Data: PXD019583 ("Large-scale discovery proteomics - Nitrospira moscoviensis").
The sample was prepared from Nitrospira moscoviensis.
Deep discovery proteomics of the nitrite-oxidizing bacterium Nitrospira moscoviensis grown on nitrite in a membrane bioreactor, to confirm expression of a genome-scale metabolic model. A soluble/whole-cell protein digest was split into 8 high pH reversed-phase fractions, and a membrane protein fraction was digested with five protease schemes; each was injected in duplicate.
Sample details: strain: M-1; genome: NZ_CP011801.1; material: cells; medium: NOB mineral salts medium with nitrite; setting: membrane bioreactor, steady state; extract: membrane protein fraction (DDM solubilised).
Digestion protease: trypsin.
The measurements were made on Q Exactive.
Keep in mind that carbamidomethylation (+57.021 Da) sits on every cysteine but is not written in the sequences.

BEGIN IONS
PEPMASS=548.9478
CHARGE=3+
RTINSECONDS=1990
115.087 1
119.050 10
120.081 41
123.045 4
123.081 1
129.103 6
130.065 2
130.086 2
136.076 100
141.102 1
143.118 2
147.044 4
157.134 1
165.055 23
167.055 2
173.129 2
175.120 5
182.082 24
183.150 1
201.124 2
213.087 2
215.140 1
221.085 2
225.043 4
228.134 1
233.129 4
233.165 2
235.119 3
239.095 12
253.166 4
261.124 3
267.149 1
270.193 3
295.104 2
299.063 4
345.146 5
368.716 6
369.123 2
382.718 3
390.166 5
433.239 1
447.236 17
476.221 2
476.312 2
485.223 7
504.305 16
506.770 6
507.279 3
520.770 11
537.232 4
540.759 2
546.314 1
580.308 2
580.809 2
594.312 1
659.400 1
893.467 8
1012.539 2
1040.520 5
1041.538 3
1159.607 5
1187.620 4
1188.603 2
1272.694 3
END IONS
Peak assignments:
120.081 → immonium F
136.076 → immonium Y
175.120 → b3-H2O 2+
182.082 → y1
233.129 → int(PY-CO)
235.119 → int(PH)
253.166 → b2-NH3
261.124 → int(PY)
270.193 → b2
345.146 → y2
382.718 → b6 2+
390.166 → int(PYE)
447.236 → b7 2+
476.312 → a4
504.305 → b4
520.770 → b8 2+
893.467 → b7
Best match: LRPHPYEFFLYY (0.99)
Precursor mass error: +4.8 ppm; Share of listed intensity explained: 61%; Backbone bonds with an ion: 7 of 11; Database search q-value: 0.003; Protein's organism: Nitrospira moscoviensis; Specificity: one end was not made by the enzyme